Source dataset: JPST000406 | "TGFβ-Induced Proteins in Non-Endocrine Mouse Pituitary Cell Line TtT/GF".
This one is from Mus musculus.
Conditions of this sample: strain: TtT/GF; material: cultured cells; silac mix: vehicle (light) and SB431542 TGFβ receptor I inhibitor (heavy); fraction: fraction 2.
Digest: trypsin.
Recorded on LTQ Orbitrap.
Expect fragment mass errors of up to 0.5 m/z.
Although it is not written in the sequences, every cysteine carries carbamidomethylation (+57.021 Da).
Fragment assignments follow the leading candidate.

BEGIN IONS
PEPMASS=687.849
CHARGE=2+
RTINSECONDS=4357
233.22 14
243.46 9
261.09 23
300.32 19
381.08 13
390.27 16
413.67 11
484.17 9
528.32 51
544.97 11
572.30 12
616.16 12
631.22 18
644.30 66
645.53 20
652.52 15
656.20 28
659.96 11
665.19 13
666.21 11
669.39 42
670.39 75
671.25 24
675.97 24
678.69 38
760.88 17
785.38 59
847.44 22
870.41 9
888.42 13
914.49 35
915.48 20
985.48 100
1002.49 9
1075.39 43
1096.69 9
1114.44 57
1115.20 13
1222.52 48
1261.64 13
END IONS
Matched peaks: 233.22: a2; 261.09: b2; 300.32: y2; 390.27: b3; 528.32: y4; 572.30: b5-H2O; 631.22: y10^2; 656.20: y5; 678.69: parent-H2O^2; 785.38: y6; 847.44: b7; 914.49: y7; 915.48: y7+i; 985.48: y8; 1075.39: b9; 1114.44: y9; 1222.52: b10; 1261.64: y10
Candidate sequences:
1. LFEAEEQDLFK(+6) | 0.99
Mods: a heavy SILAC label on K11
Formula: C57[13C]6H93N13O21
Monoisotopic mass: 1373.6810 Da
Share of listed intensity explained: 59%
Backbone bonds with an ion: 9 of 10
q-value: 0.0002
Protein's organism: Mus musculus
Observed mass: 1373.683 Da